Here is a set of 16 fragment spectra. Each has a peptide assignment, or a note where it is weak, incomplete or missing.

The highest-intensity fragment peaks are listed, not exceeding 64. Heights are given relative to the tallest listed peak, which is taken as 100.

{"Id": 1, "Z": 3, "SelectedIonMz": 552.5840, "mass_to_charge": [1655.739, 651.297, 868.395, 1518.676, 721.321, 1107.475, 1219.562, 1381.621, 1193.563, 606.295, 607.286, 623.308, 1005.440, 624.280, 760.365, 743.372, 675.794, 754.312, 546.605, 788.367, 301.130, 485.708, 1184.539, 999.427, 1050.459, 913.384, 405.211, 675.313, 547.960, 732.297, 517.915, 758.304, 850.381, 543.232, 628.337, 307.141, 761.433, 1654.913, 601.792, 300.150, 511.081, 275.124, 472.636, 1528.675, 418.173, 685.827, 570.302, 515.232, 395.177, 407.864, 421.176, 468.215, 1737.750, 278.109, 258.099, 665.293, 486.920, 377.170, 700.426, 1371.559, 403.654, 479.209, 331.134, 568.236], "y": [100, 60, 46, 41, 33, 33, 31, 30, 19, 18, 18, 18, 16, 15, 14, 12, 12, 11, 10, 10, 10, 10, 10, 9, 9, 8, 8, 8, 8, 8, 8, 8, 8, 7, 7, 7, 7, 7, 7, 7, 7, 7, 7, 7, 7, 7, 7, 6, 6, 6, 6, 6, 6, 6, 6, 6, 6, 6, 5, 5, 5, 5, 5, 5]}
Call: HHYNVHFN[Deamidated]GLEC[Carbamidomethyl]K - 0.99
Fragment ions:
275.12	b2
307.14	y2
418.17	y3-H2O
468.22	b7++
606.30	y5
623.31	a5
651.30	b5
675.31	b11++
721.32	y6
760.37	a6
788.37	b6
850.38	y7-H2O
868.40	y7
1005.44	y8
1050.46	b8
1107.48	b9
1381.62	y11
1518.68	y12
1655.74	precursor

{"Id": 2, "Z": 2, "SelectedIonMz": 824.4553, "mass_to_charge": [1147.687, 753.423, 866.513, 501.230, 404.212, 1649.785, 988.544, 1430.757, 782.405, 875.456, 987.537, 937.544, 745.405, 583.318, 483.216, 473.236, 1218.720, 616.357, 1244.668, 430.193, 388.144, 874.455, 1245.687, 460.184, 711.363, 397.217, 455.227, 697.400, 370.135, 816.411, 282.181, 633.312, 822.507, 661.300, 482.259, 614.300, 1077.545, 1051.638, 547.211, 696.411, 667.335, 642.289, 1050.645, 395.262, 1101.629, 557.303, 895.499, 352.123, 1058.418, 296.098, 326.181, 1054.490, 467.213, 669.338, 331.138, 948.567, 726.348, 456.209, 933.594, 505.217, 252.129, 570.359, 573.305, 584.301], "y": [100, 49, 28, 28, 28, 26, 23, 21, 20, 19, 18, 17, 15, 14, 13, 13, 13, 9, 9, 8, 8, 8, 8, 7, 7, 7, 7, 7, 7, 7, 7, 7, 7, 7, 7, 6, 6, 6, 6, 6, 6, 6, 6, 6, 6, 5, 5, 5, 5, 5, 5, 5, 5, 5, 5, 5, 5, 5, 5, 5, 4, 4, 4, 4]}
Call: DLGGSAPLAIGLSVALGH - 0.99
Fragment ions:
282.18	internal APL
326.18	y3
395.26	internal PLAI
397.22	y4
430.19	b5
473.24	a6
483.22	b6-H2O
501.23	b6
583.32	y6
696.41	y7
711.36	b8
753.42	y8
782.41	b9
866.51	y9
895.50	b10
937.54	y10
1050.65	y11
1147.69	y12
1218.72	y13

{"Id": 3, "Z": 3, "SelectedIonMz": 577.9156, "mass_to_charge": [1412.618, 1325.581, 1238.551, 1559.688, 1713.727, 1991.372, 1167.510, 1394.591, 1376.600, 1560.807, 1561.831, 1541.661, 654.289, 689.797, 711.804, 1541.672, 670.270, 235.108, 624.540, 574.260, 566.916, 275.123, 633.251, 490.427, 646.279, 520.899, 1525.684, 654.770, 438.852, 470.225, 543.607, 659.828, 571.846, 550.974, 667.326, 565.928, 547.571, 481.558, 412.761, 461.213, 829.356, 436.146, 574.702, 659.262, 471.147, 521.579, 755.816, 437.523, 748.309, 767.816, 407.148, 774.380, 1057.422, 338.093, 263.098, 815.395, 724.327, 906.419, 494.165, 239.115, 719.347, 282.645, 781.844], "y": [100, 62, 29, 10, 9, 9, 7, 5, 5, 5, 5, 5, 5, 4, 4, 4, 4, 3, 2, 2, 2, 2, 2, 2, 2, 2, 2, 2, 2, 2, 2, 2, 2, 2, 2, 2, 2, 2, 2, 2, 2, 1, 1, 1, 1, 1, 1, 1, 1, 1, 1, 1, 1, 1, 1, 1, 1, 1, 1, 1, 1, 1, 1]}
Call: GDFSSANN[Deamidated]RDNTYNR - 0.25; GDFSSANNR[Deamidated]DNTYNR - 0.20; GDFSSANNRDNTYN[Deamidated]R - 0.15; GDFSSAN[Deamidated]NRDNTYNR - 0.15; another sequence or form - 0.25
The site of the modification is ambiguous.
Fragment ions, assuming the first:
235.11	internal FS
461.21	y7-NH3++
654.29	y11-H2O++
667.33	y5
829.36	y14-NH3++
1167.51	y9
1238.55	y10
1325.58	y11
1394.59	y12-H2O
1412.62	y12
1541.67	y13-H2O
1559.69	y13

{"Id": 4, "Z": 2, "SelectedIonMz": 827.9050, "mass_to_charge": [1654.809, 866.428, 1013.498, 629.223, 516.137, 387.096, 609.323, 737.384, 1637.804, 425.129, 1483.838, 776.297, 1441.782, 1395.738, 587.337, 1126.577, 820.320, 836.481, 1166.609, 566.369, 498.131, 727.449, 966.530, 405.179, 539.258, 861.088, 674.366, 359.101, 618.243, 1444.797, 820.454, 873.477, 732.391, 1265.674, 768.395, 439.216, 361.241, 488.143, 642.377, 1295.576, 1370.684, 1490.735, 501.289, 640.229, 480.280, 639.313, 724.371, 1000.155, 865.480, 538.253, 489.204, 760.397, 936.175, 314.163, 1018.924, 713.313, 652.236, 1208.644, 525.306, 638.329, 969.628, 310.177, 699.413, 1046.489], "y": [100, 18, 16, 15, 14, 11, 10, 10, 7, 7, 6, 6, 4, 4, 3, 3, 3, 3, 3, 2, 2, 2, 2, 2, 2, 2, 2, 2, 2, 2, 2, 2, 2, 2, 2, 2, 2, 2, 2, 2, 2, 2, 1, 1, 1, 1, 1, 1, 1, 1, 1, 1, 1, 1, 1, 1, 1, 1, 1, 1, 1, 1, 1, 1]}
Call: MEEVEAMLLPETLK with a sodium ion in place of a proton (+21.982 Da) (unlocalised) - 0.40; another sequence or form - 0.60
Fragment ions:
361.24	y3
489.20	b4
609.32	y5
618.24	b5
820.32	b7
966.53	y8
1046.49	b9
1166.61	y10
1265.67	y11
1654.81	precursor

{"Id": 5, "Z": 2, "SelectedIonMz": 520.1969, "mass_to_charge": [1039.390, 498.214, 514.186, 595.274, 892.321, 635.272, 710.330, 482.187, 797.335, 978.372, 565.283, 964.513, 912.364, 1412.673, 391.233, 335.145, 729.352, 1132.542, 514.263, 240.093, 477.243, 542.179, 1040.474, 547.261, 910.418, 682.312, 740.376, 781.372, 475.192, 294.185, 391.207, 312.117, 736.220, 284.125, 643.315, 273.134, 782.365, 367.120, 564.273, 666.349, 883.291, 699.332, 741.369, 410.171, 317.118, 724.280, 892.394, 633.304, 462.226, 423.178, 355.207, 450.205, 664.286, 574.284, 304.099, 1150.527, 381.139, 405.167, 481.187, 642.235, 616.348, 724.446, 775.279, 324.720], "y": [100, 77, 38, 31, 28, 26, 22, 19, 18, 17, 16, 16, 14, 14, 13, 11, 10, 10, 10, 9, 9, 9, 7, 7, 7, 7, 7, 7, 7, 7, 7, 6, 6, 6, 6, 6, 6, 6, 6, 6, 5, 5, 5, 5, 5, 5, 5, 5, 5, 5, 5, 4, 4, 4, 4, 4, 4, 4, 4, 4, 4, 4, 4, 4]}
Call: FD[Dehydrated]C[Carbamidomethyl]HYC[Carbamidomethyl]R - 0.90
Fragment ions:
335.15	y2
481.19	y3-NH3
498.21	y3
514.19	a4
542.18	b4
635.27	y4
892.32	y6
1039.39	precursor

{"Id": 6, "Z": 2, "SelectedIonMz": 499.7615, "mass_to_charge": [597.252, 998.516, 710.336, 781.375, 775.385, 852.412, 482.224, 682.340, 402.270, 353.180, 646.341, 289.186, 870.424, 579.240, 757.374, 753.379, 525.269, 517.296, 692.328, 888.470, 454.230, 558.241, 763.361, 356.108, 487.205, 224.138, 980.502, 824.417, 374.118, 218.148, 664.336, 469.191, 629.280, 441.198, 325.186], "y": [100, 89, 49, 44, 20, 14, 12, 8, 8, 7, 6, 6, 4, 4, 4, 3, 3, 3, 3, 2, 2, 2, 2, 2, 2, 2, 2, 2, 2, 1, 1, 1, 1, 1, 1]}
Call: none found

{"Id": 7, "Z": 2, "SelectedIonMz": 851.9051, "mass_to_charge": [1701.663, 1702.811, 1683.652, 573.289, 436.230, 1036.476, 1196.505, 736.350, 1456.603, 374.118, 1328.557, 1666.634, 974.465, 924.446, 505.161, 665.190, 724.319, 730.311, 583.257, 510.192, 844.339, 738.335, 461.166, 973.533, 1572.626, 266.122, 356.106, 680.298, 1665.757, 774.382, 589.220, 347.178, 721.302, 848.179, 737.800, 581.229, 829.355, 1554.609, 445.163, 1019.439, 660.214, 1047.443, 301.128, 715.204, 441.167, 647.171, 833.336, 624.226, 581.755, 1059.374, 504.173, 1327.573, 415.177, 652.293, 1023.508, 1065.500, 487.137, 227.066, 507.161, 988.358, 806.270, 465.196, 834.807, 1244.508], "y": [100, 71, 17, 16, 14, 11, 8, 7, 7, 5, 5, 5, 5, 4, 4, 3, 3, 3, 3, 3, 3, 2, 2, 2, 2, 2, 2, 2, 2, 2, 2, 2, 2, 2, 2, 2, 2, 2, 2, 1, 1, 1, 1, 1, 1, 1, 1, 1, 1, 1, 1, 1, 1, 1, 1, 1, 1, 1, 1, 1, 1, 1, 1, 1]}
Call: HQDEAVVLSYVN[Deamidated]GDR - 0.45; another sequence or form - 0.55
Fragment ions:
266.12	b2
445.16	y4-NH3
510.19	b4
581.23	b5
680.30	b6
724.32	y6
924.45	y8
1023.51	y9

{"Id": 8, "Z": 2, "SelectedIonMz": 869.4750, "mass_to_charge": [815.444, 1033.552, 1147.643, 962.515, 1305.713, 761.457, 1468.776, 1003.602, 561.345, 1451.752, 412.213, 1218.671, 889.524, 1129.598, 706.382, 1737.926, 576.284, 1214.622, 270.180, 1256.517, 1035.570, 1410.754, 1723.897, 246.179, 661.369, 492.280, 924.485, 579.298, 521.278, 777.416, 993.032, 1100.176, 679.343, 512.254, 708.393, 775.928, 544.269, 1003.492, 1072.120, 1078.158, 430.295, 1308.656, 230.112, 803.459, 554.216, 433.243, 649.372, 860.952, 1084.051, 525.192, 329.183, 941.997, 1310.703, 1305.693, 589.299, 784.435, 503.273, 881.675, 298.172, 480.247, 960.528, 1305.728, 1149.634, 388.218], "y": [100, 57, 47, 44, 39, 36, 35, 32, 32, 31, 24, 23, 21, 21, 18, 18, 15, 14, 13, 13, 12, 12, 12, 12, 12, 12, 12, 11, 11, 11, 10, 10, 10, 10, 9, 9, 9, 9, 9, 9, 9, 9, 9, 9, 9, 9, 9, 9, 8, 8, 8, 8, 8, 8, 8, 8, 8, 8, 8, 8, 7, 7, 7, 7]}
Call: AVVYSN[Deamidated]TIQSIMAIVK - 0.85; AVVYSNTIQ[Deamidated]SIMAIVK - 0.10
The site of the modification is ambiguous.
Fragment ions, assuming the first:
246.18	y2
270.18	b3
329.18	internal IQS
430.30	y4
433.24	b4
561.35	y5
761.46	y7
784.44	y14++
860.95	precursor-NH3++
889.52	y8
1218.67	y11
1305.71	y12
1308.66	b12
1451.75	y13-NH3
1468.78	y13

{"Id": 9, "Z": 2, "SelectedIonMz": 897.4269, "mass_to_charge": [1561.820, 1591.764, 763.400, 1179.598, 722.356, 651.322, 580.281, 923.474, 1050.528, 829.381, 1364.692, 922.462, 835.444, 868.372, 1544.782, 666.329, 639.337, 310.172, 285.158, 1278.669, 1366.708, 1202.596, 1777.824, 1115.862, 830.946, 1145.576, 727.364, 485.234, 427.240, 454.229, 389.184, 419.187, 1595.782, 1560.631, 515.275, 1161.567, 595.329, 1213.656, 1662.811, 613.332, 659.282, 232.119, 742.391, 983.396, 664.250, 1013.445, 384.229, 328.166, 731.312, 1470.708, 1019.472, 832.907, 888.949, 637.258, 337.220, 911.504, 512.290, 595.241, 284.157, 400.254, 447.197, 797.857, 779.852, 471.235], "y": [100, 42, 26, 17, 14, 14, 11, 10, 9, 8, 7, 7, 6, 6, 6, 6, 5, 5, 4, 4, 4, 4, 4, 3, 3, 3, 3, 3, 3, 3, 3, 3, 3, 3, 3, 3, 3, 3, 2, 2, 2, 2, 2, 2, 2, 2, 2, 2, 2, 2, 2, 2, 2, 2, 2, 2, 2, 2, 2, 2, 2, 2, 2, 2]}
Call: MAPYQ[Deamidated]GPDAVPGALDYK - 0.50; another sequence or form - 0.50
Fragment ions:
310.17	y2
454.23	internal PGALD
666.33	y13++
763.40	y7
1013.45	b10-H2O
1145.58	y11
1202.60	y12
1591.76	y15
1662.81	y16

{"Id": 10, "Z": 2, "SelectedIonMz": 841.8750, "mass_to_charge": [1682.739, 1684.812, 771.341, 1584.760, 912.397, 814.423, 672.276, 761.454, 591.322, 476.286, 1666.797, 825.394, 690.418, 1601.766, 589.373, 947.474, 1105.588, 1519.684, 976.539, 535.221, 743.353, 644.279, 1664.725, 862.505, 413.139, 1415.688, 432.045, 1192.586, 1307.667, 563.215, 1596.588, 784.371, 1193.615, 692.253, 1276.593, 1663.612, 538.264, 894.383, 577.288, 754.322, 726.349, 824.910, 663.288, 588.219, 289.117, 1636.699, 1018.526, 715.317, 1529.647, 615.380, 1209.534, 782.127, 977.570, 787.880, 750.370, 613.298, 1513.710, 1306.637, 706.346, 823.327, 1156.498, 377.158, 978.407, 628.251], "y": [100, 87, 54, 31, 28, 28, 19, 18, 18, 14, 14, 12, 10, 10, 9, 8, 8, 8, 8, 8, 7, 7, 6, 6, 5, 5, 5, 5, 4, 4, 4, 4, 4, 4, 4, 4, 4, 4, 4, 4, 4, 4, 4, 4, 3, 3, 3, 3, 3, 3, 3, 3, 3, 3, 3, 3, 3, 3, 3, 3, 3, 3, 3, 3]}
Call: YNEQHVPGS[Phospho]PFTAR - 0.85; another sequence or form - 0.15
Fragment ions:
535.22	b4
591.32	y5
644.28	a5
672.28	b5
743.35	a6
754.32	b6-NH3
771.34	b6
814.42	y8-H3PO4
894.38	y8-H2O
912.40	y8
1276.59	y11
1307.67	y12-H3PO4
1519.68	y13
1682.74	precursor

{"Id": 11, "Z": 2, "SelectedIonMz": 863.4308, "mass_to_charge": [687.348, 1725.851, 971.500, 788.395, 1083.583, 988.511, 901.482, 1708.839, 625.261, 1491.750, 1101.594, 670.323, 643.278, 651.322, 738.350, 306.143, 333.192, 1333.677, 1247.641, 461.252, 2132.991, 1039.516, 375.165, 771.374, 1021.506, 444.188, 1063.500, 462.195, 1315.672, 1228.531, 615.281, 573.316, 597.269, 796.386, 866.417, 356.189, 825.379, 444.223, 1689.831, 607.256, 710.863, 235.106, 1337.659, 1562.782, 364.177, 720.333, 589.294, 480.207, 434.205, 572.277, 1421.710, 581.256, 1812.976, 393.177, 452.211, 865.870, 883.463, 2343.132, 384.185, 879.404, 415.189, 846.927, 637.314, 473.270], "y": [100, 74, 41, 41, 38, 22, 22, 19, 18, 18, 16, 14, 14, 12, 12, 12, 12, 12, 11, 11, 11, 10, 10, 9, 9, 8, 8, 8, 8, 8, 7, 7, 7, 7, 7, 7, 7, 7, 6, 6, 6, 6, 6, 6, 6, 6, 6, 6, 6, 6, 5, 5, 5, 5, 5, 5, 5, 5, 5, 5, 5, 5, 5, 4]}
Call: YAASS[Dehydrated]YLSLTPEQWK - 0.85; another sequence or form - 0.15
Fragment ions:
235.11	b2
306.14	b3
333.19	y2
375.17	b4-H2O
393.18	b4
434.21	a5
444.19	b5-H2O
444.22	y3-NH3
461.25	y3
462.20	b5
572.28	y4-H2O
597.27	a6
607.26	b6-H2O
625.26	b6
670.32	y5-NH3
687.35	y5
710.86	y12++
720.33	b7-H2O
738.35	b7
771.37	y6-NH3
788.40	y6
825.38	b8
883.46	y7-H2O
901.48	y7
971.50	y8-NH3
988.51	y8
1021.51	b10-H2O
1039.52	b10
1083.58	y9-H2O
1101.59	y9
1247.64	y10-NH3
1315.67	y11-H2O
1333.68	y11
1491.75	y13
1562.78	y14
1725.85	precursor

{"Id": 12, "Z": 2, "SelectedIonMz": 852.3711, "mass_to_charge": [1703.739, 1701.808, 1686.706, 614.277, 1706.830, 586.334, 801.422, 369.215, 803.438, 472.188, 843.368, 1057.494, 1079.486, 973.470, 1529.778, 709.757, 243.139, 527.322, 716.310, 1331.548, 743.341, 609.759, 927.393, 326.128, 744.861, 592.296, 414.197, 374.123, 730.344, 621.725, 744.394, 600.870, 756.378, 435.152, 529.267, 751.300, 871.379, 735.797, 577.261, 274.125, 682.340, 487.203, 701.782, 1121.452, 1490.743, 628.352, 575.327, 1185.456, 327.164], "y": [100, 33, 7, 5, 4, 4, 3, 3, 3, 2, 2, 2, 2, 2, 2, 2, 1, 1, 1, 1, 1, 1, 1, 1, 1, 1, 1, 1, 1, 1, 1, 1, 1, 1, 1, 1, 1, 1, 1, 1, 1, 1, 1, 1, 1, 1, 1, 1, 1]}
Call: SWVNQMESQTGEASK, carrying a sodium ion in place of a proton (+21.982 Da) at an undetermined site - 0.40; another sequence or form - 0.60
Fragment ions:
592.30	y6
843.37	precursor-H2O++
1331.55	y12
1703.74	precursor

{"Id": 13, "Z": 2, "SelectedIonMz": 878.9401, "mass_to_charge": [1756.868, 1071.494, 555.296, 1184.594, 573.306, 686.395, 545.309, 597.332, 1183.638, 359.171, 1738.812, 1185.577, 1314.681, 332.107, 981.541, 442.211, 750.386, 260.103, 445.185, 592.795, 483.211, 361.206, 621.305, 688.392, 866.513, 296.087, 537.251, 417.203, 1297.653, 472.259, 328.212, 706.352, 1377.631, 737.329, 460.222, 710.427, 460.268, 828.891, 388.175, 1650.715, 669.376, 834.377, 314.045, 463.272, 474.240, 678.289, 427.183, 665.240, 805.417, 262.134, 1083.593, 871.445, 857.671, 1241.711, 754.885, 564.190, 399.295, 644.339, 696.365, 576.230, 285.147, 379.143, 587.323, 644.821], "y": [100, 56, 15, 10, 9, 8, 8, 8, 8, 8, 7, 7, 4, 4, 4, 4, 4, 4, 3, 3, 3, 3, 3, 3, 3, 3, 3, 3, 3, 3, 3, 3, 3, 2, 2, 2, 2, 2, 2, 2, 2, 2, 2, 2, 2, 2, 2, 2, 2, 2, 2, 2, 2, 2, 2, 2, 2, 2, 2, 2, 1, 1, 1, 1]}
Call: MQVTLIPTHDSEVMR - 0.80; another sequence or form - 0.20
Fragment ions:
260.10	b2
332.11	internal DSE
359.17	b3
442.21	b4-H2O
460.22	b4
545.31	a5
555.30	b5-H2O
573.31	b5
592.80	y10++
621.31	y5
669.38	b6-NH3
686.40	b6
1071.49	y9
1184.59	y10
1297.65	y11
1756.87	precursor

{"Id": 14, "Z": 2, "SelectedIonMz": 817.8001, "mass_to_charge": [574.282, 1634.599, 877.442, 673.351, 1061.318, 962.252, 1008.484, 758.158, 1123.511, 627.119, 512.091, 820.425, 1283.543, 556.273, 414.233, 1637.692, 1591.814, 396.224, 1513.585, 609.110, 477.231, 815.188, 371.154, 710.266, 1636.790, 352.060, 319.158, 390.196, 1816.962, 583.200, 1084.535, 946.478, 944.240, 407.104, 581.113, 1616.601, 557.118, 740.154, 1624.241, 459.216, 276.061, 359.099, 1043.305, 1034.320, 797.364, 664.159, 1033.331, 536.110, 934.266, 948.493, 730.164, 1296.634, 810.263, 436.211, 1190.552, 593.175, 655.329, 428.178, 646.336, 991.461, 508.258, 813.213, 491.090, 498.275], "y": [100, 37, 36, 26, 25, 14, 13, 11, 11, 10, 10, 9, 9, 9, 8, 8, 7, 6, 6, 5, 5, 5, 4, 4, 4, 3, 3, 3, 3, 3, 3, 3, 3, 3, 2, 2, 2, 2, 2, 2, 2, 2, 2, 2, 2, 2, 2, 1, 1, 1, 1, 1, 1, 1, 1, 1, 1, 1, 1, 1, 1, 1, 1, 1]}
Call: C[Cysteinyl]EC[Carbamidomethyl]DMGFVPSADGK - 0.85; another sequence or form - 0.15
Fragment ions:
319.16	y3
352.06	b2
371.15	internal PSAD
390.20	y4
407.10	internal C[Carbamidomethyl]DM
428.18	internal PSADG
459.22	y5-H2O
477.23	y5
512.09	b3
556.27	y6-H2O
574.28	y6
609.11	b4-H2O
627.12	b4
673.35	y7
730.16	a5
740.15	b5-H2O
758.16	b5
815.19	b6
820.43	y8
877.44	y9
944.24	b7-H2O
962.25	b7
991.46	y10-NH3
1008.48	y10
1043.31	b8-H2O
1061.32	b8
1123.51	y11
1283.54	y12
1634.60	precursor

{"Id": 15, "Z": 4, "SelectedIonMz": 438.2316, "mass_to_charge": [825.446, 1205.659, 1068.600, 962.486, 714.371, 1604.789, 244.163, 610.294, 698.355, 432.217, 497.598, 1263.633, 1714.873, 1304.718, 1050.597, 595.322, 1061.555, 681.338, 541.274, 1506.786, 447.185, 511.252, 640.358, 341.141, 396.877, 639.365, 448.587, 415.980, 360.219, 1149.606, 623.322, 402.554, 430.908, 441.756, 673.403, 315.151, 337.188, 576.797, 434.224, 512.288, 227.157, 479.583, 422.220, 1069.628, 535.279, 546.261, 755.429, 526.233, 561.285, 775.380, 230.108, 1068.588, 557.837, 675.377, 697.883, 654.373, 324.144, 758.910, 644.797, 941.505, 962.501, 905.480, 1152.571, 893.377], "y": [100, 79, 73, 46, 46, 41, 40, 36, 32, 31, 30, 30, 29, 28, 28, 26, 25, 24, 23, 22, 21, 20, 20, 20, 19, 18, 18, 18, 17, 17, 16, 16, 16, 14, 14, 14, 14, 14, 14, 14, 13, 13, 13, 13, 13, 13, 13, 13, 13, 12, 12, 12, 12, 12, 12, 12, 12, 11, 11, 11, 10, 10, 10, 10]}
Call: KDN[Deamidated]SVHWERPQKPK - 0.85; KDNSVHWERPQKPK at M+1 - 0.05
Either deamidation, or the instrument picked a heavier isotope.
Fragment ions, assuming the first:
244.16	y2
341.14	b3-H2O
402.55	y9+++
441.76	y7++
535.28	b13+++
541.27	y13+++
1050.60	y8-H2O
1068.60	y8
1205.66	y9
1304.72	y10
1506.79	y12
1604.79	y13-NH3

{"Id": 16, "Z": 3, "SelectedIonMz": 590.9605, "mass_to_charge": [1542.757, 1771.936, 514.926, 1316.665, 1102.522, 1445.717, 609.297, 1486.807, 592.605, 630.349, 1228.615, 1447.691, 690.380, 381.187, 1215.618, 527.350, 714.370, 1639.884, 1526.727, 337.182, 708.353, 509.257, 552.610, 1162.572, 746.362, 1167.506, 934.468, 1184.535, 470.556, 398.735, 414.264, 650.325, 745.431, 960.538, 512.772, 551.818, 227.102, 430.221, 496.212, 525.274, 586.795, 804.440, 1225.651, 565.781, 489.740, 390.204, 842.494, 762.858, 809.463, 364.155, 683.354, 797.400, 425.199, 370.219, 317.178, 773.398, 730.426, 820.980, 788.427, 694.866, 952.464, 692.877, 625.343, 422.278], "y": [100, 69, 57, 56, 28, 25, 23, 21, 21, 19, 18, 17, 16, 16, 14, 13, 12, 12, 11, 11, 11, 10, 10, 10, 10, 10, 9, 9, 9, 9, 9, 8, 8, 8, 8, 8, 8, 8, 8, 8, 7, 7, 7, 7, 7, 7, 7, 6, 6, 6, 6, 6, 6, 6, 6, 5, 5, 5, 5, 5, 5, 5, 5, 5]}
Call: DLPETLNELHLDHN[Ammonia-loss]K - 0.75; another sequence or form - 0.25
Fragment ions:
227.10	y2-NH3
364.16	y3-NH3
381.19	y3
430.22	y7++
496.21	y4
514.93	y13+++
609.30	y5
650.33	y11-NH3++
746.36	y6
1102.52	y9
1162.57	b10
1215.62	y10
1316.67	y11
1445.72	y12
1542.76	y13

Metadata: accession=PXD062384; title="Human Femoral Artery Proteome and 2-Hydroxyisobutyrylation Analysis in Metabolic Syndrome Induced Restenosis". Sample source (organism): Homo sapiens. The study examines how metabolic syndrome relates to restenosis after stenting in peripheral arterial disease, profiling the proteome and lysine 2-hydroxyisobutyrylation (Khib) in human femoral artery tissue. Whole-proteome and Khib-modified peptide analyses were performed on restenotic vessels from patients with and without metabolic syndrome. The digesting enzyme was trypsin. Data were collected on timsTOF Pro. The software merged each recognised isotope cluster into one peak at charge 1.